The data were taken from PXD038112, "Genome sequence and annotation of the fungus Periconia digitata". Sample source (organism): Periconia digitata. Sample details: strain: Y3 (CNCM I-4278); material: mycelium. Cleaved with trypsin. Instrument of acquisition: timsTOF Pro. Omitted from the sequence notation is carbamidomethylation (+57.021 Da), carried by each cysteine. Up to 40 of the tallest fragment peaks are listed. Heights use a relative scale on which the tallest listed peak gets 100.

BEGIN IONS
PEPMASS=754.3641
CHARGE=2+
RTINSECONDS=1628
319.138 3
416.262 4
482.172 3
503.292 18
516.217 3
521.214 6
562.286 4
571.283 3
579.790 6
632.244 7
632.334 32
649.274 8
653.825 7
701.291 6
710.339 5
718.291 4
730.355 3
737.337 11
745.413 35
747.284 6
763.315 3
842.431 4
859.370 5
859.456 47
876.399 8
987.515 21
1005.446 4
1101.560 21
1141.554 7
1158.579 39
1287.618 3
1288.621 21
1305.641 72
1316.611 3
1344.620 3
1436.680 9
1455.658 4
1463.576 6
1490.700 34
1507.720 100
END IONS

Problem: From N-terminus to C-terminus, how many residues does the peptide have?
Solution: 13 residues long.

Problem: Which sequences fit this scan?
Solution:
  AMFGNQNLESQLR - confident, 99%

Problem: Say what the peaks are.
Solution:
416.26	y3
503.29	y4
632.33	y5
745.41	y6
859.46	y7
987.52	y8
1101.56	y9
1158.58	y10
579.79	y10^2
1305.64	y11
1436.68	y12
521.21	b5
649.27	b6
763.32	b7
876.40	b8
1005.45	b9
842.43	y7-NH3
1141.55	y10-NH3
571.28	y10-NH3^2
1287.62	y11-H2O
1288.62	y11-NH3
710.34	y12-NH3^2
632.24	b6-NH3
859.37	b8-NH3
1507.72	precursor
319.14	int. FGN

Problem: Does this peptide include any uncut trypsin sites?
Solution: Zero missed sites.